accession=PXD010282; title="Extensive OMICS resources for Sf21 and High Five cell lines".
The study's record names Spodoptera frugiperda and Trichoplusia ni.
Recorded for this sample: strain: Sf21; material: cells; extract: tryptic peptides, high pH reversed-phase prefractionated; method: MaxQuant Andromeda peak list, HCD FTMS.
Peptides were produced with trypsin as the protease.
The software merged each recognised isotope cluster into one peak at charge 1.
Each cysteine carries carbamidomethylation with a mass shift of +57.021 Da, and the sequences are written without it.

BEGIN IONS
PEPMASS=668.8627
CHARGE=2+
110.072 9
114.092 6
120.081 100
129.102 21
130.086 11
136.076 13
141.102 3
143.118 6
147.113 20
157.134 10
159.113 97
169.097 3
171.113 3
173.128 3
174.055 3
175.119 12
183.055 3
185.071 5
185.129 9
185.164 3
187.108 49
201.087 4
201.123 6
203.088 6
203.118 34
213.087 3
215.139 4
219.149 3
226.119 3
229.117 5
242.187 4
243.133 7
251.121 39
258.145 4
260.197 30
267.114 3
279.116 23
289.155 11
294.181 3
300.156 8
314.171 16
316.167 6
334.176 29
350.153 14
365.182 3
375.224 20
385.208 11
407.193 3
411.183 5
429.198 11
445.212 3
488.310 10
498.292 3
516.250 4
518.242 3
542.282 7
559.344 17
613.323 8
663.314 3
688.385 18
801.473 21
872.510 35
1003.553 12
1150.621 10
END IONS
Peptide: SVFMAIEALDLK
ID confidence: 0.99
Formula: C61H101N13O18S; Calculated monoisotopic mass: 1335.7108 Da; Mass error: +0.0 ppm; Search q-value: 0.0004; From protein: Glutathione S-transferase GST epsilon12 (A0A5Q0TZH2); Location: 16-27; Taxon: Spodoptera frugiperda; Residues whose order the peaks leave open: S1-V2
Peak identities:
147.113 y1
260.197 y2
375.224 y3
488.310 y4
559.344 y5
688.385 y6
801.473 y7
872.510 y8
1003.553 y9
1150.621 y10
187.108 b2
334.176 b3
129.102 y1-H2O
130.086 y1-NH3
242.187 y2-H2O
169.097 b2-H2O
316.167 b3-H2O
518.242 b5-H2O
159.113 a2
157.134 int. AI-CO
185.129 int. AI
201.087 int. EA
201.123 int. LD-CO
215.139 int. IE-CO
229.117 int. LD
243.133 int. IE
251.121 int. FM-CO
279.116 int. FM
300.156 int. ALD
314.171 int. AIE
350.153 int. FMA
385.208 int. AIEA
429.198 int. EALD
445.212 int. MAIE
120.081 immonium F